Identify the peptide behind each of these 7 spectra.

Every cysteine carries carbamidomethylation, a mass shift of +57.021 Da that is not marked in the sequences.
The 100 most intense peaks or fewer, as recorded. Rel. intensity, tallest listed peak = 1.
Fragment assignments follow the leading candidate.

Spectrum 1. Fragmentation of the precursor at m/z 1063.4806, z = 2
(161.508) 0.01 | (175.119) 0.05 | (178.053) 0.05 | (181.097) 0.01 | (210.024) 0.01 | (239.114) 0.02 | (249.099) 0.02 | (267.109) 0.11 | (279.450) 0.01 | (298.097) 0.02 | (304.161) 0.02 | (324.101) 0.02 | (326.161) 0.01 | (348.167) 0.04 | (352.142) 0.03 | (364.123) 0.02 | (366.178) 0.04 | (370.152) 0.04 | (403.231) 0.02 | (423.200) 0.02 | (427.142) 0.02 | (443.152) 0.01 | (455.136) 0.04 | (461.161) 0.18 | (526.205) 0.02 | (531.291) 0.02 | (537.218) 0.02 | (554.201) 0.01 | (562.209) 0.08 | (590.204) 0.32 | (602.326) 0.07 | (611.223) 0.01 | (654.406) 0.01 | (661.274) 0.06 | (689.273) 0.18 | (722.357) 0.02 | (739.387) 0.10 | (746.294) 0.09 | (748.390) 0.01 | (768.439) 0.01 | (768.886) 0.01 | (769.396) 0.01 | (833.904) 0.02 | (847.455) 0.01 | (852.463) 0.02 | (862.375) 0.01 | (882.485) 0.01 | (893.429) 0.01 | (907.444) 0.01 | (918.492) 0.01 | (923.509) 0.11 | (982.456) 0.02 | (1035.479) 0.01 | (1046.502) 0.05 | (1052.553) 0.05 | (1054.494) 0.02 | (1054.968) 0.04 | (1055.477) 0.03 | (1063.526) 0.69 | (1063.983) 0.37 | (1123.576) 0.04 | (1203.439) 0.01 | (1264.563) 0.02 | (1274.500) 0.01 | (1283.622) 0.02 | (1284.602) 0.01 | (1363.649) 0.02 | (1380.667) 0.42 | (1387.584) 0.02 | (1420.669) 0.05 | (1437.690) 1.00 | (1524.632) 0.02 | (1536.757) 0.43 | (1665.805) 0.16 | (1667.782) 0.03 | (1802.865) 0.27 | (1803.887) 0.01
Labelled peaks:
m/z 175.119: y(1)
m/z 304.161: y(2)
m/z 403.231: y(3)
m/z 531.291: y(4)
m/z 602.326: y(5)
m/z 739.387: y(6)
m/z 852.463: y(7)
m/z 923.509: y(8)
m/z 1052.553: y(9)
m/z 1123.576: y(10)
m/z 1283.622: y(11)
m/z 1380.667: y(12)
m/z 1437.690: y(13)
m/z 1536.757: y(14)
m/z 768.886: y(14)^2
m/z 1665.805: y(15)
m/z 1802.865: y(16)
m/z 324.101: b(2)
m/z 461.161: b(3)
m/z 590.204: b(4)
m/z 689.273: b(5)
m/z 746.294: b(6)
m/z 1274.500: b(11)
m/z 1387.584: b(12)
m/z 1524.632: b(13)
m/z 862.375: b(15)^2
m/z 722.357: y(6)-NH3
m/z 1363.649: y(12)-NH3
m/z 1420.669: y(13)-NH3
m/z 893.429: y(16)-NH3^2
m/z 443.152: b(3)-H2O
m/z 562.209: a(4)
m/z 661.274: a(5)
m/z 1054.494: prec-H2O^2
m/z 1054.968: prec-NH3^2
m/z 239.114: internal HE-CO
m/z 249.099: internal HE-H2O
m/z 267.109: internal HE
m/z 298.097: internal CH
m/z 348.167: internal HEV-H2O
m/z 366.178: internal HEV
m/z 423.200: internal HEVG
m/z 427.142: internal CHE
m/z 526.205: internal CHEV
m/z 1055.477: prec-NH3^2 isotope
Top hit: YCHEVGPCAEALHAQVER
Match probability: 0.99
Close rivals: -
Formula: C89H136N28O29S2; Explained intensity: 73%; Bonds covered: 16 of 17; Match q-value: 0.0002; Order not shown by the fragments: Y1-C2

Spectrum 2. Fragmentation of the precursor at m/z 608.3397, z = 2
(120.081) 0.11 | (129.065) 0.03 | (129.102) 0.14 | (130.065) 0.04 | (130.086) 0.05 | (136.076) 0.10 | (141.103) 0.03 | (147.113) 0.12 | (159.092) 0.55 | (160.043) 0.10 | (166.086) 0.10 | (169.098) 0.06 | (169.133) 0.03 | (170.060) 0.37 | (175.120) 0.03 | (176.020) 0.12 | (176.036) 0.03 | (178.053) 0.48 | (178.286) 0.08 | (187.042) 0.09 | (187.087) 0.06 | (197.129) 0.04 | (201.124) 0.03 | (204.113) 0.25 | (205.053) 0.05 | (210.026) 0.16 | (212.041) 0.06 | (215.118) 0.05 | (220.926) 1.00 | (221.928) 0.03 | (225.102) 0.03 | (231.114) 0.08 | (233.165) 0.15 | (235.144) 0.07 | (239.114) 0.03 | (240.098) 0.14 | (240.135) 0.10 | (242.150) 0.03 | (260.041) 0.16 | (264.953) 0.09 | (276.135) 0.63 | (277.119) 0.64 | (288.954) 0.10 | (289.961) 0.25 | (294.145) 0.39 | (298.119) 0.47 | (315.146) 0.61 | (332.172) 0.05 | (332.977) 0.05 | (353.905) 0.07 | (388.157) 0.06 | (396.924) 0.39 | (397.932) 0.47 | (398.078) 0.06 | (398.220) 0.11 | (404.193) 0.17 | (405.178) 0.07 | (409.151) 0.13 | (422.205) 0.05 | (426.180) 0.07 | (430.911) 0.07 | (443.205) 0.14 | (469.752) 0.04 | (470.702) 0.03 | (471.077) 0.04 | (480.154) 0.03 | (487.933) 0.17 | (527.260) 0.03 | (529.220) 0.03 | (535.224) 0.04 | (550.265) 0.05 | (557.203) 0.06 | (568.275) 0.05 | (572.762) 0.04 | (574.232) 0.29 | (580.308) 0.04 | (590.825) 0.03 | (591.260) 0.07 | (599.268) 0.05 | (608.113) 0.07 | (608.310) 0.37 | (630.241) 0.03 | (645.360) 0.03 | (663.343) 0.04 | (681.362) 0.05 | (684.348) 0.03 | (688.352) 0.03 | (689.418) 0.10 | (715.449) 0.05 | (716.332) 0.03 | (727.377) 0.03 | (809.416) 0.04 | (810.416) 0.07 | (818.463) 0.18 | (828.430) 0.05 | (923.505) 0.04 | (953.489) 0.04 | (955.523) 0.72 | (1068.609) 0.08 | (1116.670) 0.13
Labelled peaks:
m/z 147.113: y(1)
m/z 689.418: y(6)
m/z 818.463: y(7)
m/z 955.523: y(8)
m/z 1068.609: y(9)
m/z 398.220: b(3)
m/z 527.260: b(4)
m/z 727.377: b(6)
m/z 828.430: b(7)
m/z 129.102: y(1)-H2O
m/z 130.086: y(1)-NH3
m/z 469.752: y(8)-NH3^2
m/z 810.416: b(7)-H2O
m/z 923.505: b(8)-H2O
m/z 233.165: a(2)
m/z 120.081: F immonium
Top hit: FIHESLTLQK
Match probability: 0.90
Close rivals: -
Formula: C56H90N14O16; Explained intensity: 15%; Bonds covered: 7 of 9; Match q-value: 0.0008; Order not shown by the fragments: S5-L6, L8-Q9

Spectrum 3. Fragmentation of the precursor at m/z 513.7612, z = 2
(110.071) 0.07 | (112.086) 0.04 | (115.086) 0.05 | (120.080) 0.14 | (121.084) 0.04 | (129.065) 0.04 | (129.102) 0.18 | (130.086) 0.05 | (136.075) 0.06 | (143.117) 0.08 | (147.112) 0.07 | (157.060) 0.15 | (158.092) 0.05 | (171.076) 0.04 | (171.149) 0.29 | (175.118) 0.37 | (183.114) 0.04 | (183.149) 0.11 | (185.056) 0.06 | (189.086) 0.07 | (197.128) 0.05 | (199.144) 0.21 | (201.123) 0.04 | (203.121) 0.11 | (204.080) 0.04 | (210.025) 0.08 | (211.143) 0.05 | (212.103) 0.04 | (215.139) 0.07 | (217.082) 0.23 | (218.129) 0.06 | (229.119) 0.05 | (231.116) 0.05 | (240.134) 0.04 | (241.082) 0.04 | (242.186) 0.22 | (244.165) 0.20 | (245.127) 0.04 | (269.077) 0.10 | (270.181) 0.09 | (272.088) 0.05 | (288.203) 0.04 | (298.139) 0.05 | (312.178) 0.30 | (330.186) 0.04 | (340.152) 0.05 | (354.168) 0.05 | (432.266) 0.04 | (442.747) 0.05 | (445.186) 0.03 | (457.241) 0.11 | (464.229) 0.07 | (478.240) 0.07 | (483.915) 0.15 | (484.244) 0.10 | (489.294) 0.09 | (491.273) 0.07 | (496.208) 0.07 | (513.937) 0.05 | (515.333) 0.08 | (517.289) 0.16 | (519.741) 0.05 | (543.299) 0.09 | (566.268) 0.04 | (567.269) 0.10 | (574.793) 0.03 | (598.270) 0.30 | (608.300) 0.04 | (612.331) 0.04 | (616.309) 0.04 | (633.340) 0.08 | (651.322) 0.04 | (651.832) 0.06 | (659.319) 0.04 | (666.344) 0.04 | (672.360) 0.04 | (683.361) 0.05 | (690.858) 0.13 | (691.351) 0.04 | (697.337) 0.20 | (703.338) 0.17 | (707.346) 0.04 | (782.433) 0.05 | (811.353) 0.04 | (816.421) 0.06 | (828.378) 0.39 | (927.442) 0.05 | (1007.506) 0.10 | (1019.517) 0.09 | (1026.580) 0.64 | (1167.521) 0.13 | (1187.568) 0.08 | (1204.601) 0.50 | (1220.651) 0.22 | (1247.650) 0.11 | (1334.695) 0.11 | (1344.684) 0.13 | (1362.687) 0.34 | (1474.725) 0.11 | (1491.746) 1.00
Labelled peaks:
m/z 175.118: y(1)
m/z 312.178: y(2)
m/z 598.270: y(5)
m/z 697.337: y(6)
m/z 828.378: y(7)
m/z 927.442: y(8)
m/z 464.229: y(8)^2
m/z 199.144: b(2)
m/z 330.186: b(3)
m/z 543.299: b(5)
m/z 158.092: y(1)-NH3
m/z 811.353: y(7)-NH3
m/z 171.149: a(2)
m/z 110.071: H immonium
m/z 112.086: R-NH3 immonium
Top hit: VVMVNGDHR
Match probability: 0.99
Close rivals: -
Formula: C42H71N15O13S; Explained intensity: 22%; Bonds covered: 7 of 8; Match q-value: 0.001; Order not shown by the fragments: G6-D7

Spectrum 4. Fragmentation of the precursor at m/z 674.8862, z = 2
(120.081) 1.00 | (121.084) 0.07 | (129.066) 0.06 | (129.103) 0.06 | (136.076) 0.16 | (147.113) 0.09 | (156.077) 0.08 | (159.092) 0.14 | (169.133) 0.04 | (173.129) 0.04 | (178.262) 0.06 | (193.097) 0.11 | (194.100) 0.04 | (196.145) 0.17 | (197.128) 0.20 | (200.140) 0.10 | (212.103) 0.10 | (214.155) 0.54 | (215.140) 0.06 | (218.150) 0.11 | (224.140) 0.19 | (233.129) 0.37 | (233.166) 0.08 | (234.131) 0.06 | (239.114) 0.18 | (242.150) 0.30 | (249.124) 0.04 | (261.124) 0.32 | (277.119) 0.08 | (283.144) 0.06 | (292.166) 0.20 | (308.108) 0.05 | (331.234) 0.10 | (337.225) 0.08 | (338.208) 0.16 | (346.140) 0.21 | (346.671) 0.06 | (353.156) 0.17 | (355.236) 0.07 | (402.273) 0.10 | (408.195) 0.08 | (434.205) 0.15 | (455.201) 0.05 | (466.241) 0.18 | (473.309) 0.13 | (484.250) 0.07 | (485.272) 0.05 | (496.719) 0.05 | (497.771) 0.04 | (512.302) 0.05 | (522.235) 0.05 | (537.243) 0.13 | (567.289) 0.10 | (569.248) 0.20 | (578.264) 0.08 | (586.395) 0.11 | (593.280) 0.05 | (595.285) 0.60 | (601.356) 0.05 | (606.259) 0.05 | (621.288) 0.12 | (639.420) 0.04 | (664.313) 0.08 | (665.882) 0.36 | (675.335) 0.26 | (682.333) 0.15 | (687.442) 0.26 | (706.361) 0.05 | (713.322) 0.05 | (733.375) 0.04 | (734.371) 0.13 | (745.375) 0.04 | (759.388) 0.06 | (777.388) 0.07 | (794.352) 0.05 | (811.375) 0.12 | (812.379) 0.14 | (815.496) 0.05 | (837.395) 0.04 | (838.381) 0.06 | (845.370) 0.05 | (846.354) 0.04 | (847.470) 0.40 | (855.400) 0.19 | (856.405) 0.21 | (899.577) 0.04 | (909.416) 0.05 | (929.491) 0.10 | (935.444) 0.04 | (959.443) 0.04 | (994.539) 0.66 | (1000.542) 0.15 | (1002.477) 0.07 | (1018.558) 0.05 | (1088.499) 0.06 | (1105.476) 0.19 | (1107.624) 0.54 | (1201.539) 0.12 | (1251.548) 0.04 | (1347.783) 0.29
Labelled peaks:
m/z 147.113: y(1)
m/z 218.150: y(2)
m/z 331.234: y(3)
m/z 402.273: y(4)
m/z 473.309: y(5)
m/z 586.395: y(6)
m/z 687.442: y(7)
m/z 847.470: y(8)
m/z 994.539: y(9)
m/z 497.771: y(9)^2
m/z 1107.624: y(10)
m/z 242.150: b(2)
m/z 355.236: b(3)
m/z 129.103: y(1)-H2O
m/z 200.140: y(2)-H2O
m/z 224.140: b(2)-H2O
m/z 337.225: b(3)-H2O
m/z 338.208: b(3)-NH3
m/z 485.272: b(4)-NH3
m/z 745.375: b(6)-H2O
m/z 929.491: b(8)-H2O
m/z 214.155: a(2)
m/z 665.882: prec-H2O^2
m/z 197.128: internal TL-H2O
m/z 215.140: internal TL
m/z 308.108: internal FC
m/z 522.235: internal IFCT
m/z 120.081: F immonium
m/z 121.084: F immonium isotope
Top hit: QIIFCTLAALAK
Match probability: 0.99
Close rivals: -
Formula: C62H105N15O16S; Explained intensity: 43%; Bonds covered: 10 of 11; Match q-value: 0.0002; Order not shown by the fragments: Q1-I2

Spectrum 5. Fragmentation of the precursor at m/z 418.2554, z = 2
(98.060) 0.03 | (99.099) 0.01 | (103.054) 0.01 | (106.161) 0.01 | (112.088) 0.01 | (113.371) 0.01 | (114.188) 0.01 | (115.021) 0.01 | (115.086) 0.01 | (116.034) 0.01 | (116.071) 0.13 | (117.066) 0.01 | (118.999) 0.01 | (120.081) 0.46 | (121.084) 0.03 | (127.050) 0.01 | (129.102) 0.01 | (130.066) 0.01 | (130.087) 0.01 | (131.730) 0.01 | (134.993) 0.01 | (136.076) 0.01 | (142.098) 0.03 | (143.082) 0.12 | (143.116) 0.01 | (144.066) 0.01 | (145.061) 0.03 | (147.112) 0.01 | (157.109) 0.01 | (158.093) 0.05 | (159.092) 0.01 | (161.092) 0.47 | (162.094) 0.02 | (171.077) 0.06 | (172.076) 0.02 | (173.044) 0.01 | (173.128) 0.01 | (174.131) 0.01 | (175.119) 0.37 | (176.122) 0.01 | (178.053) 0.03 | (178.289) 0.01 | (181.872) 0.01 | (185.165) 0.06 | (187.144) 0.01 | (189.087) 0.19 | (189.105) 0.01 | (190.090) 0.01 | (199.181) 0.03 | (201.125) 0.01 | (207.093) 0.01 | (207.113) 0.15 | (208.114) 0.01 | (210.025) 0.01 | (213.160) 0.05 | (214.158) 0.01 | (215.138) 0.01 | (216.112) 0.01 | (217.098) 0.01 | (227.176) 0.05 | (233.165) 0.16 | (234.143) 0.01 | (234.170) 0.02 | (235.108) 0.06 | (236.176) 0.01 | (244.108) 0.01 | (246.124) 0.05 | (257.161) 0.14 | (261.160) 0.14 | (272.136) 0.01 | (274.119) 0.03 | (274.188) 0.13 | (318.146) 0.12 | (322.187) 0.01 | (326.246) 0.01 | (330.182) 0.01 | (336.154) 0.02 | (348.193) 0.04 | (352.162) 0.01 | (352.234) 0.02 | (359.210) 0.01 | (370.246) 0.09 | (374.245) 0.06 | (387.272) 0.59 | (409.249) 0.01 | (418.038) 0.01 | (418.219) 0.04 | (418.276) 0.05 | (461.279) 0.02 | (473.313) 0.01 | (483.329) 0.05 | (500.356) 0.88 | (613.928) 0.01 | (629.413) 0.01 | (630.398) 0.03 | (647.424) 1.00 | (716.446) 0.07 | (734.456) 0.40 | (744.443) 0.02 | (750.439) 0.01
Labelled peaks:
m/z 175.119: y(1)
m/z 274.188: y(2)
m/z 387.272: y(3)
m/z 500.356: y(4)
m/z 647.424: y(5)
m/z 734.456: y(6)
m/z 189.087: b(2)
m/z 336.154: b(3)
m/z 157.109: y(1)-H2O
m/z 158.093: y(1)-NH3
m/z 257.161: y(2)-NH3
m/z 370.246: y(3)-NH3
m/z 483.329: y(4)-NH3
m/z 630.398: y(5)-NH3
m/z 716.446: y(6)-H2O
m/z 171.077: b(2)-H2O
m/z 318.146: b(3)-H2O
m/z 161.092: a(2)
m/z 409.249: prec-H2O^2
m/z 185.165: internal LV-CO
m/z 199.181: internal LL-CO
m/z 207.113: internal SF-CO
m/z 213.160: internal LV
m/z 217.098: internal SF-H2O
m/z 227.176: internal LL
m/z 233.165: internal FL-CO
m/z 235.108: internal SF
m/z 261.160: internal FL
m/z 326.246: internal LLV
m/z 330.182: internal SFL-H2O
m/z 348.193: internal SFL
m/z 374.245: internal FLL
m/z 461.279: internal SFLL
m/z 473.313: internal FLLV
m/z 112.088: R-NH3 immonium
m/z 120.081: F immonium
m/z 121.084: F immonium isotope
m/z 162.094: a(2) isotope
m/z 176.122: y(1) isotope
m/z 190.090: b(2) isotope
m/z 208.114: internal SF-CO isotope
m/z 234.170: internal FL-CO isotope
Top hit: TSFLLVR
Match probability: 0.99
Close rivals: -
Formula: C39H66N10O10; Explained intensity: 86%; Bonds covered: 6 of 6; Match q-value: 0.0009; Order not shown by the fragments: none

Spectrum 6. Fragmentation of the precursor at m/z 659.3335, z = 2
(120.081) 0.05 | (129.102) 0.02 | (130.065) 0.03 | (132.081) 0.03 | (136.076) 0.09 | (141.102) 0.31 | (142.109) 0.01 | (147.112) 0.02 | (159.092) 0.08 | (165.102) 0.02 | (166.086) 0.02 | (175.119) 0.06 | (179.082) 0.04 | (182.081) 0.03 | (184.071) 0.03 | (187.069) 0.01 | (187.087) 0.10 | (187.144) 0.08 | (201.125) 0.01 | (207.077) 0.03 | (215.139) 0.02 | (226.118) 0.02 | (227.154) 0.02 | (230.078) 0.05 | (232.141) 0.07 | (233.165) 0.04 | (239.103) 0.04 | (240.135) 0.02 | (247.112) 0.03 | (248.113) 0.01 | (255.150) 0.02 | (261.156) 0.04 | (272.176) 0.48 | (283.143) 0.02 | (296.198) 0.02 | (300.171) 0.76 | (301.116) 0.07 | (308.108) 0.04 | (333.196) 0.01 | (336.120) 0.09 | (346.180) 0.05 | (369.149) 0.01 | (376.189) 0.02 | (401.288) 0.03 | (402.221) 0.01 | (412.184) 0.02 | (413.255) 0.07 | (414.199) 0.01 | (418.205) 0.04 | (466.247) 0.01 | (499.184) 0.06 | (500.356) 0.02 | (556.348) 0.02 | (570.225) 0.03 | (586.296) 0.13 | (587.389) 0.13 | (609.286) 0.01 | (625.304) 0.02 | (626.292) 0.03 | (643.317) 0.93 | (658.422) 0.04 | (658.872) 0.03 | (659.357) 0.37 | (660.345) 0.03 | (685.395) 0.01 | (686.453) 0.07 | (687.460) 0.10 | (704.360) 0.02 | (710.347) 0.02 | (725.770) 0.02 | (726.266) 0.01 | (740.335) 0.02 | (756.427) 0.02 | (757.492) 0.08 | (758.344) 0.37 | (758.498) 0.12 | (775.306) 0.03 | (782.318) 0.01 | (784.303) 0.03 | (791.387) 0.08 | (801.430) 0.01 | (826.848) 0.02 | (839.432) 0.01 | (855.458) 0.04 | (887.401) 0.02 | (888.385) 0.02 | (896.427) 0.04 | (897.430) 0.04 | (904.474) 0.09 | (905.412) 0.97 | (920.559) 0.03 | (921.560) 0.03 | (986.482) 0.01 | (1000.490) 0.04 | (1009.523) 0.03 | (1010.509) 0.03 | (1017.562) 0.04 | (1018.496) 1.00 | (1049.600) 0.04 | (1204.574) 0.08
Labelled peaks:
m/z 175.119: y(1)
m/z 232.141: y(2)
m/z 418.205: y(4)
m/z 586.296: y(6)
m/z 643.317: y(7)
m/z 758.344: y(8)
m/z 905.412: y(9)
m/z 1018.496: y(10)
m/z 1204.574: y(11)
m/z 300.171: b(2)
m/z 413.255: b(3)
m/z 625.304: y(7)-H2O
m/z 626.292: y(7)-NH3
m/z 740.335: y(8)-H2O
m/z 887.401: y(9)-H2O
m/z 888.385: y(9)-NH3
m/z 1000.490: y(10)-H2O
m/z 272.176: a(2)
m/z 226.118: internal GPA
m/z 283.143: internal GPAG
m/z 376.189: internal IFD
m/z 412.184: internal PAGEG
m/z 120.081: F immonium
m/z 159.092: W immonium
Top hit: IWIFDGPAGEGR
Match probability: 0.99
Close rivals: -
Formula: C61H88N16O17; Explained intensity: 61%; Bonds covered: 9 of 11; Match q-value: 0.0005; Order not shown by the fragments: P7-A8, G9-E10

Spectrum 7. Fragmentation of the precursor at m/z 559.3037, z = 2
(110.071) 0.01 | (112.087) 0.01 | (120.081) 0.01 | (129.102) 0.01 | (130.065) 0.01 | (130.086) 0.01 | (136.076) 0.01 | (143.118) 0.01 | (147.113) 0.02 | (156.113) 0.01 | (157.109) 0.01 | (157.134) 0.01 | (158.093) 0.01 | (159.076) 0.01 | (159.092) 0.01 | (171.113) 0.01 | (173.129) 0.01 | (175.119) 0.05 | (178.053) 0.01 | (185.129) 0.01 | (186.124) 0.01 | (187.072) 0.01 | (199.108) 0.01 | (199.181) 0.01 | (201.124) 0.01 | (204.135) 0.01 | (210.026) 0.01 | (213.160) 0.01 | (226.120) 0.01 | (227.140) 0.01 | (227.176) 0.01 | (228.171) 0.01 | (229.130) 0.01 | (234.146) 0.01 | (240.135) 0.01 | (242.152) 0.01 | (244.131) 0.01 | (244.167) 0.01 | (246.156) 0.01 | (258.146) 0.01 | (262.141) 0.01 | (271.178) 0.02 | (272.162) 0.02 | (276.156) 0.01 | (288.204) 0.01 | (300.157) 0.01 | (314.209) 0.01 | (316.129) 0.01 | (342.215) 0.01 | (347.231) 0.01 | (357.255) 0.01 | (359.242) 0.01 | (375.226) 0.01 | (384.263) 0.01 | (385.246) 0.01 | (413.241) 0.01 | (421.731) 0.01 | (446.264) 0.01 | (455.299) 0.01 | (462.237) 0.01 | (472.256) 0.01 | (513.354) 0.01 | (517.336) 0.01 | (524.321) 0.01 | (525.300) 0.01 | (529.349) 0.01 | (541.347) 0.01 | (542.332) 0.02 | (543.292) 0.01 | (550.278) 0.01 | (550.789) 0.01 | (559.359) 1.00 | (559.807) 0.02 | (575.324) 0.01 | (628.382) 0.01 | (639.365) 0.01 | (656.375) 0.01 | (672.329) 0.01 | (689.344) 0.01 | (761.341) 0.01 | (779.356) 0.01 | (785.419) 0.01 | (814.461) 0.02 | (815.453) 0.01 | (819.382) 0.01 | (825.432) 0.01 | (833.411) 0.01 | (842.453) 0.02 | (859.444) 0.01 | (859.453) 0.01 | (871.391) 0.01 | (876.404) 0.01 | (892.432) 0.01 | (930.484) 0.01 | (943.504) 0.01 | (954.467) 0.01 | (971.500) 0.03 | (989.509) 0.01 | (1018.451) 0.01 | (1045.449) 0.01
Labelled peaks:
m/z 147.113: y(1)
m/z 276.156: y(2)
m/z 462.237: y(3)
m/z 575.324: y(4)
m/z 833.411: y(6)
m/z 543.292: b(4)
m/z 656.375: b(5)
m/z 842.453: b(6)
m/z 421.731: b(6)^2
m/z 971.500: b(7)
m/z 129.102: y(1)-H2O
m/z 130.086: y(1)-NH3
m/z 258.146: y(2)-H2O
m/z 943.504: y(7)-H2O
m/z 472.256: y(7)-H2O^2
m/z 825.432: b(6)-NH3
m/z 954.467: b(7)-NH3
m/z 628.382: a(5)
m/z 814.461: a(6)
m/z 550.789: prec-NH3^2
m/z 112.087: R-NH3 immonium
m/z 159.092: W immonium
Top hit: RKEELWEK
Match probability: 0.99
Close rivals: -
Formula: C50H80N14O15; Explained intensity: 12%; Bonds covered: 5 of 7; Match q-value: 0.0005; Order not shown by the fragments: R1-K2

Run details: The origin of the sample is Mus musculus. Mouse spermatogonial stem cells were differentiated in vitro for 48 h by co-culture with testicular somatic cells, and lysates were used for pull-down with biotinylated histone H3 peptides. Unmodified H3, H3K9me2 and H3S10ph peptide baits (three replicates each) were compared to identify modification-specific binding proteins. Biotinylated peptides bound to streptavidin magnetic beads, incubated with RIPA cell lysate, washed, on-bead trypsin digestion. Digestion was done with trypsin. Data acquired on Orbitrap Fusion Lumos. Fragment peaks have been charge-reduced to 1+ wherever their charge could be determined.